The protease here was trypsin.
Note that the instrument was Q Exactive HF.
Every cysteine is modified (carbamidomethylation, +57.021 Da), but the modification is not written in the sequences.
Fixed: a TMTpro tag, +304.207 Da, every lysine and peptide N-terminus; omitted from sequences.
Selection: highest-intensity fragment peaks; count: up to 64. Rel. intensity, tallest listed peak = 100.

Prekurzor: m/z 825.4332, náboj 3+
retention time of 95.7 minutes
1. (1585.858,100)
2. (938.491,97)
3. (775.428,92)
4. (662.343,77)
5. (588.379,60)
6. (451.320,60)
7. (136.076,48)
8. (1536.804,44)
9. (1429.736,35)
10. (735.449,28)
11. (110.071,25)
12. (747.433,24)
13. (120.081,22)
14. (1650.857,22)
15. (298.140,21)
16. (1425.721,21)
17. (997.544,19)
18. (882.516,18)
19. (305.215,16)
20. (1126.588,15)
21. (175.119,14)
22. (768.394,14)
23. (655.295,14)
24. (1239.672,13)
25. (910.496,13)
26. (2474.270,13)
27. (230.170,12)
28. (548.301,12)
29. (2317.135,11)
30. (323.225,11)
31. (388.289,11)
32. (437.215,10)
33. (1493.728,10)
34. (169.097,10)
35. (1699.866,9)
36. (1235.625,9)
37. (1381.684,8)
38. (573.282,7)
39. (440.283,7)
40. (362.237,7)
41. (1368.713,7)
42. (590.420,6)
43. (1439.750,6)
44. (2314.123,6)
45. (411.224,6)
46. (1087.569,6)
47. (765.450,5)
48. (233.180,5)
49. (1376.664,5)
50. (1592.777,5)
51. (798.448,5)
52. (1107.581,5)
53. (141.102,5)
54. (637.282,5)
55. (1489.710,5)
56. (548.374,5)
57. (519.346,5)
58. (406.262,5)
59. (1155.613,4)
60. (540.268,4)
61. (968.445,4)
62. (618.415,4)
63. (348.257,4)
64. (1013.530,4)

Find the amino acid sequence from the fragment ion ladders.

Converting the precursor at m/z 825.4332 (3+) to neutral mass gives 2473.278 Da.

y series, reading in from the C-terminus, initial value water plus a proton (19.018):
y1 451.320: +432.302 = K(+304.21)
y2 588.379: +137.059 = H
y3 735.449: +147.070 = F
y4 882.516: +147.067 = F
y5 997.544: +115.028 = D
y6 1126.588: +129.044 = E
y7 1239.672: +113.084 = L/I
y8 1368.713: +129.041 = E
y9 1439.750: +71.037 = A
y10 1536.804: +97.054 = P
y11 1699.866: +163.062 = Y
Mass difference, last y ion to MH+: 774.42 = a gap that this step does not resolve

b ions read from the N-terminal end; the starting point is a proton (1.007):
b1 362.237: +361.230 = G with the terminal +304.21
b 548.301: +186.064 = a gap that fits W, or A + D, or E + G (order open)
b 662.343: +114.042 = N
b 775.428: +113.085 = L/I
b 938.491: +163.063 = Y
b 1235.625: +297.134 = a gap that this step does not resolve
b 1592.777: +357.152 = a gap that this step does not resolve

Reading, N- to C-terminus: G[186.064]NLYPAELEDFFHK (unresolved stretches are given as masses). Any L could be I.

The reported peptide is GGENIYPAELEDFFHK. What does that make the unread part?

The gap of 186.064 is GE, calculated 186.064.
Its calculated mass is 2473.277 Da, and the precursor gives 2473.278.

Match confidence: 99%
Assigned peaks: 110.071: H immonium, 120.081: F immonium, 136.076: Y immonium, 141.102: internal PA-CO, 169.097: internal PA, 298.140: internal PAE, 305.215: intact tag, 362.237: b1, 411.224: internal PAEL, 451.320: y1, 540.268: internal PAELE, 548.301: b3, 588.379: y2, 655.295: internal PAELED, 662.343: b4, 735.449: y3, 747.433: a5, 775.428: b5, 882.516: y4, 910.496: a6, 938.491: b6, 997.544: y5, 1126.588: y6, 1235.625: b9, 1239.672: y7, 1368.713: y8, 1439.750: y9, 1536.804: y10, 1592.777: b12, 1699.866: y11